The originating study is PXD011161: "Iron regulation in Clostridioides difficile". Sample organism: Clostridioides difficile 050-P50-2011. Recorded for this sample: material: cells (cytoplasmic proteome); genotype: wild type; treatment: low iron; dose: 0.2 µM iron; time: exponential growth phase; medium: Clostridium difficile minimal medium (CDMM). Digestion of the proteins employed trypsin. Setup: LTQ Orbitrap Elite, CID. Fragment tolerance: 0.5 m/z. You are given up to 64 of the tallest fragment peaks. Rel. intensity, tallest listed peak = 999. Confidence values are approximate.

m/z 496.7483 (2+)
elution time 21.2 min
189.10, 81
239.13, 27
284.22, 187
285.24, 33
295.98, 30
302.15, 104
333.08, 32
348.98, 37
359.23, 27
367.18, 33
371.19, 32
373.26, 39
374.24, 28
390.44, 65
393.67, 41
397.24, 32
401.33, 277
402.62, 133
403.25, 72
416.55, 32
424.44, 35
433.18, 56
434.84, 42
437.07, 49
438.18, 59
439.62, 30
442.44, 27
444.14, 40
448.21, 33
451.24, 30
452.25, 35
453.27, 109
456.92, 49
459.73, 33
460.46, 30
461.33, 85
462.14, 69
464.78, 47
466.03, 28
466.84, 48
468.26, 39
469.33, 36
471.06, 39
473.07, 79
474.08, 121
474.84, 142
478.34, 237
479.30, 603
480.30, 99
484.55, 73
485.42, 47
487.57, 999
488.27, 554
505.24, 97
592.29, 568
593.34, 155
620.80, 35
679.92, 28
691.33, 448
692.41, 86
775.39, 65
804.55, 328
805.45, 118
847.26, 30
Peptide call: STLVSDGDAK (confidence 99%)
Modifications: none
Chemical formula: C40H69N11O18
Monoisotopic mass: 991.4822 Da
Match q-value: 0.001
Peak identities:
ion	m/z
b2	189.10
b3-H2O	284.22
b3	302.15
b4	401.33
y8^2	402.62
y9^2	453.27
parent-H2O^2	487.57
y5	505.24
y6	592.29
y6 isotope	593.34
y7	691.33
y7 isotope	692.41
b8	775.39
y8	804.55
y8 isotope	805.45